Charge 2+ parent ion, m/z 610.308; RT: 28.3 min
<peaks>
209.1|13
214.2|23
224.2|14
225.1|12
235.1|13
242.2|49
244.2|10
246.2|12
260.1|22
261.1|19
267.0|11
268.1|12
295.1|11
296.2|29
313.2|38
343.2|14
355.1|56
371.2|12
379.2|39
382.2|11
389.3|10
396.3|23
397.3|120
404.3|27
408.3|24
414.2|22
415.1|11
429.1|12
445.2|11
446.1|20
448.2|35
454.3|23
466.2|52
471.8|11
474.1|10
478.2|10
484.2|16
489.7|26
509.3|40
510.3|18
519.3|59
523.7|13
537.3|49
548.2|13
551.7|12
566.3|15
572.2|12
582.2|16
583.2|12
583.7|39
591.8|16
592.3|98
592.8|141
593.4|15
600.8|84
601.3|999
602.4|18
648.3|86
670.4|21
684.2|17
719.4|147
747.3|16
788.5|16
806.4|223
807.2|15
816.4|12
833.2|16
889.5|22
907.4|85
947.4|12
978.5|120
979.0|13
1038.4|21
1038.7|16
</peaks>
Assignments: parent-H2O^2+ (601.3), y(8) (806.4), y(7) (719.4), y(10) (978.5), b(4)-NH3 (397.3), y(6) (648.3), y(9) (907.4), y(5) (519.3), b(2) (242.2), b(3) (313.2), b(3)-NH3 (296.2), y(4) (404.3), y(10)^2+ (489.7), b(4)-H2O (396.3), a(2) (214.2), y(9)^2+ (454.3), b(4) (414.2), y(9)-H2O (889.5)
Plausible peptides:
* QLATSAEDGTVK (very strong)
Molecular formula: C50H86N14O21
Calculated mass: 1218.6092 Da
Share of listed intensity explained: 62%
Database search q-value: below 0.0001
Source protein: Sperm-associated antigen 16 protein (AB1Y20_000549, A0AB34K9V2)
Location: 356-367
Protein's organism: Prymnesium parvum

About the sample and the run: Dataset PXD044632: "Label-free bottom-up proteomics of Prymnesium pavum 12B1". Material from Prymnesium parvum was analysed. Sample details: strain: 12B1; material: lyophilized cell pellet; extract: tryptic peptides (urea/SDS lysate). Enzymatic digestion was performed using trypsin. These are CID spectra acquired on Orbitrap Fusion. Fragments were measured at unit resolution, so match them within 0.5 m/z.